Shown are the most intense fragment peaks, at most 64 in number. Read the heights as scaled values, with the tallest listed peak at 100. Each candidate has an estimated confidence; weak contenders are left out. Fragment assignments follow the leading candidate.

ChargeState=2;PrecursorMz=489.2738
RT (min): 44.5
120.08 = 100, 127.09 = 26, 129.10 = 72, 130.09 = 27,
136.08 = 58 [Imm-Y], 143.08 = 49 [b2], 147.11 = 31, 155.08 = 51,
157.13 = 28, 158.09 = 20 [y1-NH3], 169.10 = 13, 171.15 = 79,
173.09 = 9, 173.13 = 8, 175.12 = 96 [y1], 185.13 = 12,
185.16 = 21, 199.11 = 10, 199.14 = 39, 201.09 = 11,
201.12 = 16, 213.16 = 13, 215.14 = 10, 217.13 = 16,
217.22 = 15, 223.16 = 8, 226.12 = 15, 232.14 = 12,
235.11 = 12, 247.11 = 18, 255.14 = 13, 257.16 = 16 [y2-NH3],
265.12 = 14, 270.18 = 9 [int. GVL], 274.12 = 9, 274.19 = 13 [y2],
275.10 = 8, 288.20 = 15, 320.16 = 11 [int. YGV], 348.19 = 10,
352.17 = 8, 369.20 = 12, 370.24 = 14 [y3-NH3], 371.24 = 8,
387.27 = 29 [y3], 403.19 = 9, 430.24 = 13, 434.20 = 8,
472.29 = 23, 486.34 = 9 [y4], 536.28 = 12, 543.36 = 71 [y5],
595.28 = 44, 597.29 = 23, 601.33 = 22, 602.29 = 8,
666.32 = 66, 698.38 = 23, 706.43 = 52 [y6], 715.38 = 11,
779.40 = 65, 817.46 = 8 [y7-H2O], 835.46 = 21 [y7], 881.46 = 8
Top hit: AAEYGVLVR
Assignment confidence: 0.99
Alternative assignments: nothing close
Modified residues: none | Molecular formula: C44H72N12O13 | Calculated mass: 976.5342 Da | Mass error: -1.2 ppm | Matched intensity: 30% | Cleavages seen: 7 of 8 | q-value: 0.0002 | Source protein: Copper-exporting P-type ATPase (copA, B4F1P1) | Location: 648-656 | Taxon: Proteus mirabilis

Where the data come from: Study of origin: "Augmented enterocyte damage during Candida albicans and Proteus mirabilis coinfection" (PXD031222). Organisms in this study: Candida albicans and Proteus mirabilis HI4320. Digestion: trypsin. Instrument of acquisition: Q Exactive HF.